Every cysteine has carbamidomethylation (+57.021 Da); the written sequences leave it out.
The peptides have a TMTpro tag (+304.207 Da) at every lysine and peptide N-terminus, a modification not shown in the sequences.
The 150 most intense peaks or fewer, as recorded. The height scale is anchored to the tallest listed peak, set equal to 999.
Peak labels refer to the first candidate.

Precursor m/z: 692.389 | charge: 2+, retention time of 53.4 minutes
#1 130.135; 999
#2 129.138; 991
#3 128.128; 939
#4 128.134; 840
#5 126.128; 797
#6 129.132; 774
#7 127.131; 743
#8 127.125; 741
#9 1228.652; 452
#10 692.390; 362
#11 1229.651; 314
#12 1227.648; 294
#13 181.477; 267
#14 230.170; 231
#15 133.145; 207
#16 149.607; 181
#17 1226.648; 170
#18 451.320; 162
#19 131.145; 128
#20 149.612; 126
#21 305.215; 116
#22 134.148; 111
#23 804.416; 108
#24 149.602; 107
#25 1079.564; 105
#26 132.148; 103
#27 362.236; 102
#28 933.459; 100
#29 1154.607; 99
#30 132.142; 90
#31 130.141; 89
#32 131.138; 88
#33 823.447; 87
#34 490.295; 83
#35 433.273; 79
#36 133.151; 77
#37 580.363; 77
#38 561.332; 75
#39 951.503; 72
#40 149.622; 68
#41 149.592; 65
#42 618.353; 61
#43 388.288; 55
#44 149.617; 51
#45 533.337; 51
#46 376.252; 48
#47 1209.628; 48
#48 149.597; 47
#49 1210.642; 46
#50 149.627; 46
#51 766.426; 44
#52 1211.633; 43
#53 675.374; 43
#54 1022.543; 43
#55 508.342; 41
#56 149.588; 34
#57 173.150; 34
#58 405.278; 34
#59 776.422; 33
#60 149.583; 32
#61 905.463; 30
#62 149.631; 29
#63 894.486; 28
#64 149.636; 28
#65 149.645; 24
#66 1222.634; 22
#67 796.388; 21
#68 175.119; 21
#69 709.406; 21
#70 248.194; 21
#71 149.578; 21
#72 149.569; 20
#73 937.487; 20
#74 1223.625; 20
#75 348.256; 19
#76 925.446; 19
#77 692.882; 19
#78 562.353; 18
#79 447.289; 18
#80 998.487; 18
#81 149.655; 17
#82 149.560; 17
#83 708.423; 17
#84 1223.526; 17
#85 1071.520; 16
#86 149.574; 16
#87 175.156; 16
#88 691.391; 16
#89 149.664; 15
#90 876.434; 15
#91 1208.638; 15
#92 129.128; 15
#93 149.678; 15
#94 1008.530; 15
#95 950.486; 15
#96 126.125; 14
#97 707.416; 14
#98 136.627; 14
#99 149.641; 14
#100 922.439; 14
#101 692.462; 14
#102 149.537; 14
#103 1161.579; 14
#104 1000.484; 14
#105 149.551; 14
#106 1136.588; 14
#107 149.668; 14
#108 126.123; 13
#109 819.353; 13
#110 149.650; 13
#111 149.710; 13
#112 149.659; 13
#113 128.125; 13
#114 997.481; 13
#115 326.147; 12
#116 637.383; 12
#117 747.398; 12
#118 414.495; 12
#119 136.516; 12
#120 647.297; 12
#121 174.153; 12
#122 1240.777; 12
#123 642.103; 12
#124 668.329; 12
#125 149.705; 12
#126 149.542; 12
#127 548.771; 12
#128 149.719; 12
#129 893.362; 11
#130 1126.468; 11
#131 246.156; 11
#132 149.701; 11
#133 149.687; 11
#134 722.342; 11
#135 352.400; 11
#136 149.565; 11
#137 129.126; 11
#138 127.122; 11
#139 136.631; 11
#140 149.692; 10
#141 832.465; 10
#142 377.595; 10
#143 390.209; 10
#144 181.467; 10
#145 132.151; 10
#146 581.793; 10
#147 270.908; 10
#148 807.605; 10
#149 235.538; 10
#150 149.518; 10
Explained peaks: 451.320 [y1 +K], 580.363 [y2 +E], 709.406 [y3 +E], 766.426 [y4 +G], 823.447 [y5 +G], 894.486 [y6 +A], 951.503 [y7 +G], 1022.543 [y8 +A], 362.236 [b1 +G], 433.273 [b2 +A], 490.295 [b3 +G], 561.332 [b4 +A], 618.353 [b5 +G], 675.374 [b6 +G], 804.416 [b7 +E], 933.459 [b8 +E], 562.353 [y2-H2O], 691.391 [y3-H2O], 405.278 [a2], 533.337 [a4], 776.422 [a7], 905.463 [a8], 692.390 [precursor(2+)], 305.215 [cleaved tag], 126.123 [reporter], 126.125 [reporter], 126.128 [reporter], 127.122 [reporter], 127.125 [reporter], 127.131 [reporter], 128.125 [reporter], 128.128 [reporter], 128.134 [reporter], 129.126 [reporter], 129.128 [reporter], 129.132 [reporter], 129.138 [reporter], 130.135 [reporter], 130.141 [reporter], 131.138 [reporter], 131.145 [reporter], 132.142 [reporter], 132.148 [reporter], 132.151 [reporter], 133.145 [reporter], 133.151 [reporter], 134.148 [reporter]
Sequence: GAGAGGEEK
Est. probability: 0.99
Modified residues: only the fixed ones; Calculated monoisotopic mass: 1382.7651 Da; Bond coverage: 8 of 8; Observed mass: 1382.763 Da; Residues whose order the peaks leave open: none

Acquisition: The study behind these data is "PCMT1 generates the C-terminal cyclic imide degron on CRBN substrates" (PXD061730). The study's record names Homo sapiens and Mus musculus. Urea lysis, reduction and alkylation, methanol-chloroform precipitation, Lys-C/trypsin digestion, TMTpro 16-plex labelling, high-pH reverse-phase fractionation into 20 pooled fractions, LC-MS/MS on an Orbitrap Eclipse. Experimental condition: run type: fraction series; material: hippocampus; tmt channels: wild type and Crbn knockout mice (4 each); fraction: 10. enzyme=trypsin. Spectra were acquired by HCD fragmentation; the instrument was Orbitrap Eclipse.